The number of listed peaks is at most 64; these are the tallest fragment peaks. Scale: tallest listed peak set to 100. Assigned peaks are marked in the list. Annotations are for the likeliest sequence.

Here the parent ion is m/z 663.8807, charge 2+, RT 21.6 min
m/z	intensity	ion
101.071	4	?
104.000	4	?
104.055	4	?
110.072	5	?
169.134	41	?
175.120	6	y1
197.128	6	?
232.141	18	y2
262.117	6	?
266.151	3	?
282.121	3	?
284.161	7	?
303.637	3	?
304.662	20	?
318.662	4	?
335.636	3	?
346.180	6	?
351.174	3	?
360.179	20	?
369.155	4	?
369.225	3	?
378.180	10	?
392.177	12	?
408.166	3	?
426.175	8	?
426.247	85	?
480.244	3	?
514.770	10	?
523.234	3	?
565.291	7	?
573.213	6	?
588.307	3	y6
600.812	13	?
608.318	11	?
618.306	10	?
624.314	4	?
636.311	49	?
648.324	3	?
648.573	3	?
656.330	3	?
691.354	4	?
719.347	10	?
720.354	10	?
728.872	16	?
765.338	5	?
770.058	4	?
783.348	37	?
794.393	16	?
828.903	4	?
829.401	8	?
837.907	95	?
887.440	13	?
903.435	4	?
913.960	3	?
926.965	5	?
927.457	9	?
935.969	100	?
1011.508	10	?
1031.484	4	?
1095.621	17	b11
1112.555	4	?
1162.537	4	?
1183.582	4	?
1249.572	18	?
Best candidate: LGREALVAAVDGR
Confidence: probable, 90%
Mods: none
Molecular formula: C56H99N19O18
Monoisotopic mass: 1325.7415 Da
Error: +4.0 ppm
Bonds covered: 3 of 12
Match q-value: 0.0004
Observed mass: 1325.747 Da
Order not fixed by the main ion series: L1-V7, A8-D11
Further peaks fit a co-eluting peptide: GSHSGPLM[Oxidation]PVSMQQATPSRFDGPPR, 4+, precursor 664.07. Ions: b3 at 282.121, b4 at 369.155, y3 at 369.225, b5 at 426.175, y4 at 426.247, b7 at 636.311, b8 at 783.348

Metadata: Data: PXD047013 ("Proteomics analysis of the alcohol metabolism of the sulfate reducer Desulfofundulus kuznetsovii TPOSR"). Organism(s): Desulfofundulus sp. TPOSR. Sample details: strain: TPOSR (DSM 110707); genome: GCF_011393055.1; material: cells; treatment: lactate (20 mM) as electron donor; time: mid-exponential phase. Proteins were proteolysed with trypsin. The instrument in this experiment was Orbitrap Exploris 480; ions were fragmented by HCD.